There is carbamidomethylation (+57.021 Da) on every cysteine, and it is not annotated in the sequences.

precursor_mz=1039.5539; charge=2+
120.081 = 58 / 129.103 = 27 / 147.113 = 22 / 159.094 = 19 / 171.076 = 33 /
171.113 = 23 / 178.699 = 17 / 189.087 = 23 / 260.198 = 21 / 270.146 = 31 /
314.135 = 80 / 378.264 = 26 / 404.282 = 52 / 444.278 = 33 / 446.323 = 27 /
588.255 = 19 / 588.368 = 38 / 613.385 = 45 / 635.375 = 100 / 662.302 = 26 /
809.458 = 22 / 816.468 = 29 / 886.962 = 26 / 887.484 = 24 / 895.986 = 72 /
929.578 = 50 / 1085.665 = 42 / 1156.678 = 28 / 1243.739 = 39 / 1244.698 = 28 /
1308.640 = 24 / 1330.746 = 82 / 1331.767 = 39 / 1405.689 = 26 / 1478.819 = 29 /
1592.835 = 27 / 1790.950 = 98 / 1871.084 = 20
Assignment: STVPTDFSSAK(+27.99)IEVSQLLK (probable)
PTMs: formylation on K11 | Elemental formula: C92H152N22O32 | Calculated mass: 2077.0943 Da | Precursor error: -0.5 ppm | Bonds covered: 12 of 18 | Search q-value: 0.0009 | Protein match: Leukocyte surface antigen CD47 (CD47, Q08722) | Taxon: Homo sapiens | Order taken from the database: S1-T2, P4-T5, D6-F7, E13-V14, S15-L17
Fragment assignments:
| m/z | ion |
|---|---|
| 120.081 | imm(F) |
| 129.103 | y1-H2O |
| 147.113 | y1 |
| 171.076 | b2-H2O |
| 189.087 | b2 |
| 260.198 | y2 |
| 270.146 | b3-H2O |
| 314.135 | PTD internal |
| 588.368 | y5 |
| 816.468 | y7 |
| 886.962 | y16-H2O(2+) |
| 887.484 | y16-NH3(2+) |
| 895.986 | y16(2+) |
| 929.578 | y8 |
| 1085.665 | y9 |
| 1156.678 | y10 |
| 1243.739 | y11 |
| 1330.746 | y12 |
| 1592.835 | y14 |
| 1790.950 | y16 |

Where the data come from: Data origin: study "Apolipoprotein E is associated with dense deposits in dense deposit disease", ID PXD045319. The origin of the sample is Homo sapiens. Peptides were generated by digestion with trypsin.